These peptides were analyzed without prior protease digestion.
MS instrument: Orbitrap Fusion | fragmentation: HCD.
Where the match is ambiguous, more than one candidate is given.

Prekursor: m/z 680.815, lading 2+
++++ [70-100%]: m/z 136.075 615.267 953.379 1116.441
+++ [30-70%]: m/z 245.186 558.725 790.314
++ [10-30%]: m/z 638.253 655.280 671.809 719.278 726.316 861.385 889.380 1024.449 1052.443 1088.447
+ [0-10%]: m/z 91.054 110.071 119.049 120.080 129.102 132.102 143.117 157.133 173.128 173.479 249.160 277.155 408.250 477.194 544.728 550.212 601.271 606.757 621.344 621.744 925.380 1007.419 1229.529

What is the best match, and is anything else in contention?
RM(+15.99)NEGDAYYLL, probability 99%

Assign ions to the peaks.
132.102 → y1
136.075 → immonium Y
245.186 → y2
249.160 → internal YL-CO
277.155 → internal YL
408.250 → y3
477.194 → b8^2
550.212 → b9-NH3^2
558.725 → b9^2
606.757 → b10-NH3^2
615.267 → b10^2
655.280 → b6-CH4SO
671.809 → precursor-H2O^2
719.278 → b6
726.316 → b7-CH4SO
790.314 → b7
889.380 → b8-CH4SO
925.380 → a8
953.379 → b8
1052.443 → b9-CH4SO
1088.447 → a9
1116.441 → b9
1229.529 → b10

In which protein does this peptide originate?
Probable ATP-dependent RNA helicase DDX60 (DDX60, Q8IY21), residues 1659 to 1669.

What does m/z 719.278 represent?
Identity of m/z 719.278: b6 - the first 6 residues (RMNEGD), charge 1+.